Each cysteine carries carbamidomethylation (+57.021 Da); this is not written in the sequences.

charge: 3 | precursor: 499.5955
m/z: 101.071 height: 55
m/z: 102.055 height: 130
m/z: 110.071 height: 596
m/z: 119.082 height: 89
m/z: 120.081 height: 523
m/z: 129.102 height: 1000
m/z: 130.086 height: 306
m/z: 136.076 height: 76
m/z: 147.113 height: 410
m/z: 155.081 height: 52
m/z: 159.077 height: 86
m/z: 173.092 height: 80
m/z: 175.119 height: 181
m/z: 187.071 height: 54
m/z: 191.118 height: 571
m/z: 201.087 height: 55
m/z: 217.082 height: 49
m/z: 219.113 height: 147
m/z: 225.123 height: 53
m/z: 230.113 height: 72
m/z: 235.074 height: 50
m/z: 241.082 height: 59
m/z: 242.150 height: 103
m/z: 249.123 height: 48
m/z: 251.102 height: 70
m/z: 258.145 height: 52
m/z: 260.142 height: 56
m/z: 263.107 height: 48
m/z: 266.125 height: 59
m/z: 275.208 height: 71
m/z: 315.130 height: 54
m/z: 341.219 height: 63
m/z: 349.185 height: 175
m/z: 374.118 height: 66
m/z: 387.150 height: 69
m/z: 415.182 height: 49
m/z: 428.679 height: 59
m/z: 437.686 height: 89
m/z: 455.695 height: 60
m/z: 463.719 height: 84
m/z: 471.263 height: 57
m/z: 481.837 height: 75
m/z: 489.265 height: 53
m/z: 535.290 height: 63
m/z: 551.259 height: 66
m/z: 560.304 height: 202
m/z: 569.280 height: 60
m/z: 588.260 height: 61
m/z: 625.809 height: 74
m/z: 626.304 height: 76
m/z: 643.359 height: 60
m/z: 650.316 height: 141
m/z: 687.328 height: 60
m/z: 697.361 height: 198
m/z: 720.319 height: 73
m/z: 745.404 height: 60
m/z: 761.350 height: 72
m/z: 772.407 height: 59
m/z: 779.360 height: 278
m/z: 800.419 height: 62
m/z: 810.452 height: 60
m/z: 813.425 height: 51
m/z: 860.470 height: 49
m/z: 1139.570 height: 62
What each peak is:
* 147.113 = y1
* 489.265 = y4
* 560.304 = y5
* 697.361 = y6
* 349.185 = y6++
* 810.452 = y7
* 1139.570 = y10
* 588.260 = b5
* 687.328 = b6
* 800.419 = b7
* 569.280 = b10++
* 626.304 = b11++
* 129.102 = y1-H2O
* 130.086 = y1-NH3
* 471.263 = y4-H2O
* 625.809 = y11-NH3++
* 315.130 = internal-AEN
* 101.071 = imm Q
* 102.055 = imm E
* 110.071 = imm H
Peptide call: KTQN(+0.98)DVLHAENVK
Certainty: 95%
Modified residues: deamidation on N4 | Molecular formula: C63H105N19O23 | Precursor error: +1.1 ppm | Bonds covered: 9 of 12 | Measured neutral mass: 1495.765 Da | Order not fixed by the main ion series: K1-Q3, N4-D5

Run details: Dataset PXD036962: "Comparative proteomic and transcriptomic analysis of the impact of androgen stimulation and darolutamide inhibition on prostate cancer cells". Organism: Homo sapiens. Conditions of this sample: strain: VCaP; material: prostate cancer cell line. The peptides come from proteins digested with trypsin. How were the spectra acquired? On Q Exactive Plus, using HCD.